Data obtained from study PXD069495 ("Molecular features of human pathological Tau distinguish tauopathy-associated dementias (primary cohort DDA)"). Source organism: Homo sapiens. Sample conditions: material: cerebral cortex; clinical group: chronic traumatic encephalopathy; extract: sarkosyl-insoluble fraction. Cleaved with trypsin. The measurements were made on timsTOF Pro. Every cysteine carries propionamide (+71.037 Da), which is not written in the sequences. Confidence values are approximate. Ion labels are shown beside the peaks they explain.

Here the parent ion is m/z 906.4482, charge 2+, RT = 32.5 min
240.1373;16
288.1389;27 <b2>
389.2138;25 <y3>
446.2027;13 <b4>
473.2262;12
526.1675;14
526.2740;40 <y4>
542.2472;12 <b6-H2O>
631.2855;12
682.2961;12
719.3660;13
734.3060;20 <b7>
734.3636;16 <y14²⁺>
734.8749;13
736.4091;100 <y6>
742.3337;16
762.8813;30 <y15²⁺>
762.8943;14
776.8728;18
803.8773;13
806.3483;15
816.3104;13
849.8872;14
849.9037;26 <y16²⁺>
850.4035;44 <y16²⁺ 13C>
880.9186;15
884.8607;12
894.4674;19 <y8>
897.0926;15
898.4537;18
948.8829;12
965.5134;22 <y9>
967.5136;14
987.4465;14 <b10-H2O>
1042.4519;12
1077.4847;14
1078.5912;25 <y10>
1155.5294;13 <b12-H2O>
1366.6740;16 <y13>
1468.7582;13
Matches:
1) ICGTGGCLASAPLHQNK, probability 0.99
Modifications: only the fixed ones | Theoretical neutral mass: 1810.8818 Da | Matched intensity: 59% | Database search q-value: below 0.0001 | Protein: SPRY domain-containing protein 7 (SPRYD7, Q5W111) | Protein positions: 48-64 | Organism: Homo sapiens | Observed mass: 1810.882 Da | Residues whose order the peaks leave open: G5-C7, S10-A11, P12-L13, Q15-K17